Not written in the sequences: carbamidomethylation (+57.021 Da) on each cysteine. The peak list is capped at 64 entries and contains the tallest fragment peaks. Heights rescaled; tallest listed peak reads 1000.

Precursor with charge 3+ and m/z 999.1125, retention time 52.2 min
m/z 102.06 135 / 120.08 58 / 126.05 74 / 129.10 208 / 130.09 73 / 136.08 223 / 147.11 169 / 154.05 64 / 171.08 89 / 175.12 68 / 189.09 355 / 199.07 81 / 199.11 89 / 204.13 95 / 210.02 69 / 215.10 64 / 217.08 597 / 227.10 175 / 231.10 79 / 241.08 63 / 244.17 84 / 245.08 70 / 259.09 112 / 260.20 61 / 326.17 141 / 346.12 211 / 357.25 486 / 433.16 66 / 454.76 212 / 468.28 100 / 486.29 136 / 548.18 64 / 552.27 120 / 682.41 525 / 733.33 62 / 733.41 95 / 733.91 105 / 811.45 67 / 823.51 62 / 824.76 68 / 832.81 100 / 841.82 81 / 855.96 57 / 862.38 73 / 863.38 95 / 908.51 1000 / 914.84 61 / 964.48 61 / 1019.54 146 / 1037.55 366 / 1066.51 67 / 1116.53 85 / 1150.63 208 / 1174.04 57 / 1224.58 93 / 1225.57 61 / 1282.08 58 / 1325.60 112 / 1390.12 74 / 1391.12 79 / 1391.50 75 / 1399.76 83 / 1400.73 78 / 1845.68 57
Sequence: SEESDTDTSERQDDSYIEPEPVEPLK
Confidence in the match: very high, 99%
Modified residues: none | Intensity explained: 80% | Organism: Homo sapiens | Neutral mass: 2994.316 Da
Peak identities: 102.06 Imm-E, 129.10 y1-18, 130.09 y1-17, 136.08 Imm-Y, 147.11 y1, 189.09 a2, 199.07 b2-18, 199.11 int(EP-28), 217.08 b2, 227.10 int(EP), 231.10 int(EE-28), 241.08 int(EE-18), 259.09 int(EE), 260.20 y2, 326.17 int(EPV), 346.12 b3, 357.25 y3, 433.16 b4, 454.76 y8^2, 468.28 y4-18, 486.29 y4, 548.18 b5, 552.27 int(PEPVE), 682.41 y6, 811.45 y7, 832.81 b15-18^2, 841.82 b15^2, 908.51 y8, 914.84 b16-17^2, 1019.54 y9-18, 1037.55 y9, 1116.53 y19^2, 1150.63 y10, 1174.04 y20^2, 1224.58 y21^2, 1282.08 y22^2, 1325.60 y23^2, 1390.12 y24^2, 1400.73 y12, 1845.68 b16

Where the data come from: The specimen is from Homo sapiens. Conditions of this sample: material: bladder tissue; method: LC-MS/MS, Q Exactive HF. The protease here was trypsin. Method used for fragmentation: HCD.